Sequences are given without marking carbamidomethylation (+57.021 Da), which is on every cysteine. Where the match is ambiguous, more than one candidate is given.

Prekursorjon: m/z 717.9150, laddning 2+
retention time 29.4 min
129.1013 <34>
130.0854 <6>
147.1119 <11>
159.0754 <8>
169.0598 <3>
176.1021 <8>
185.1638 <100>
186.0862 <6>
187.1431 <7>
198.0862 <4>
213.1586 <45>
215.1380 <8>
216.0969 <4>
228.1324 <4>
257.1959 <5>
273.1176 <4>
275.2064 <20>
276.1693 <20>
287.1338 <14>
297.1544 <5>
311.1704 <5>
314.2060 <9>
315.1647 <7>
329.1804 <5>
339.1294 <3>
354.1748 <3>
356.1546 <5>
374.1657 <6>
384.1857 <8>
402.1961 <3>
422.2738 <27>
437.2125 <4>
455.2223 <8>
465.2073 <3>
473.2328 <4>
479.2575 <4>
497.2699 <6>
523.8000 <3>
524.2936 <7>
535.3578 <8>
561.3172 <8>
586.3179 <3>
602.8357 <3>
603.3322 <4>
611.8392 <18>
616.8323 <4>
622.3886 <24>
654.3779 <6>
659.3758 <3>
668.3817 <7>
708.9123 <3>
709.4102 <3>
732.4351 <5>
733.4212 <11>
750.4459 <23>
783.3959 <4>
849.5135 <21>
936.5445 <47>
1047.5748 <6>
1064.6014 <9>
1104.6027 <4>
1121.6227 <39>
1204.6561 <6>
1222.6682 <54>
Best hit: VLTGQSVQSIFKK, 99%
Monoisotopic mass: 1433.8242 Da
Error: -6.1 ppm
Bond coverage: 12 of 12
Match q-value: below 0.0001
Taxon: Flavobacterium johnsoniae
Residues whose order the peaks leave open: none
Matched peaks: 147.1119 y1 | 275.2064 y2 | 422.2738 y3 | 535.3578 y4 | 622.3886 y5 | 750.4459 y6 | 849.5135 y7 | 936.5445 y8 | 1064.6014 y9 | 1121.6227 y10 | 561.3172 y10++ | 1222.6682 y11 | 611.8392 y11++ | 668.3817 y12++ | 213.1586 b2 | 314.2060 b3 | 586.3179 b6 | 129.1013 y1-H2O | 130.0854 y1-NH3 | 257.1959 y2-H2O | 732.4351 y6-H2O | 733.4212 y6-NH3 | 1047.5748 y9-NH3 | 523.8000 y9-H2O++ | 524.2936 y9-NH3++ | 1104.6027 y10-NH3 | 1204.6561 y11-H2O | 602.8357 y11-H2O++ | 603.3322 y11-NH3++ | 659.3758 y12-H2O++ | 185.1638 a2 | 708.9123 precursor-H2O++ | 159.0754 internal TG | 186.0862 internal GQ | 187.1431 internal LT-CO | 198.0862 internal QS-H2O | 215.1380 internal LT | 216.0969 internal QS | 228.1324 internal VQ | 273.1176 internal GQS | 276.1693 internal FK | 287.1338 internal TGQ | 297.1544 internal QSV-H2O | 311.1704 internal QSI-H2O | 315.1647 internal QSV | 329.1804 internal QSI | 374.1657 internal TGQS | 402.1961 internal SVQS | 709.4102 precursor-H2O++ M+1

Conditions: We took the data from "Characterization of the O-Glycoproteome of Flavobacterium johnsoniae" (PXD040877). Biological source: Flavobacterium johnsoniae UW101. Experimental condition: strain: UW101; material: soluble fraction; extract: SDS-PAGE gel bands, trypsin digest. Proteins were proteolysed with trypsin. Spectra were acquired on Orbitrap Fusion Lumos.